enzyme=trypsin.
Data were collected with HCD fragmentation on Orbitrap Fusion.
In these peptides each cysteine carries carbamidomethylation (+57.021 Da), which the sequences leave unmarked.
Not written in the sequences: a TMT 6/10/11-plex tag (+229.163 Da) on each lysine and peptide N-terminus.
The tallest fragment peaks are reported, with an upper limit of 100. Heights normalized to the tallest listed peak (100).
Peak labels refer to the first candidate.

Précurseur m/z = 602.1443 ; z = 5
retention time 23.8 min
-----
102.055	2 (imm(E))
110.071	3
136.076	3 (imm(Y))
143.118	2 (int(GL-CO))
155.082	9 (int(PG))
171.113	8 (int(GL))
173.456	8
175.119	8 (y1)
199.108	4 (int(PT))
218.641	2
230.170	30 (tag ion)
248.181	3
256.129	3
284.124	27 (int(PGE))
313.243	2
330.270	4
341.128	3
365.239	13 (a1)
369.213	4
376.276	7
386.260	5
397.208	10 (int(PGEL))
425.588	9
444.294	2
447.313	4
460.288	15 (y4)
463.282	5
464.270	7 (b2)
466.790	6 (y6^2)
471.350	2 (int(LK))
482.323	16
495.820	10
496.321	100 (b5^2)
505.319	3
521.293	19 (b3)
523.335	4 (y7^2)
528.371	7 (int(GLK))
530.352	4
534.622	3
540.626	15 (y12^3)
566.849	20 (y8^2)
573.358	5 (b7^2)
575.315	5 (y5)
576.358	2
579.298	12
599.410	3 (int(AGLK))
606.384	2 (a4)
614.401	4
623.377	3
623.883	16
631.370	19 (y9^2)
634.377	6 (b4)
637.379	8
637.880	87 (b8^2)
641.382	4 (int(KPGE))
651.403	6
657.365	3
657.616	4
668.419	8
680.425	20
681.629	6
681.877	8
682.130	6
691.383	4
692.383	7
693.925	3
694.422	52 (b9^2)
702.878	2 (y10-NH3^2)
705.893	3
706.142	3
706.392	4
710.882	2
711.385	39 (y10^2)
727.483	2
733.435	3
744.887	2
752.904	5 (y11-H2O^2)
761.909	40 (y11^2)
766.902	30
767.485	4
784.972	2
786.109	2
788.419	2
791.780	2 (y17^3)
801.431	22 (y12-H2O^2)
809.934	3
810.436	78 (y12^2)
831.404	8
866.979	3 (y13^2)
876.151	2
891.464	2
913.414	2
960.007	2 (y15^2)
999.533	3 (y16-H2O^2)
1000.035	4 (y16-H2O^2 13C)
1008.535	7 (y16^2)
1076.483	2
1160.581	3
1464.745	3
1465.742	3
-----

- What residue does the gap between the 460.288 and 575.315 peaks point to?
  The step is 115.027; aspartate (D) has residue mass 115.027 and matches it.

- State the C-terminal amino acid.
  R, arginine.

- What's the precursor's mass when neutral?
  Taking the proton mass 1.00728 off the m/z and then multiplying by 5 gives 3005.685 Da.

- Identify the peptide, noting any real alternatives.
  YAGLKPGELPTCESLKDTIAR
Estimated confidence: 0.99

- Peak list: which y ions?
  y1, y4, y5, y6, y7, y8, y9, y10, y11, y12, y13, y15, y16 and y17.

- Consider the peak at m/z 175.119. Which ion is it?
  m/z 175.119 is identified as y1, representing the last residue (R), charge 1+.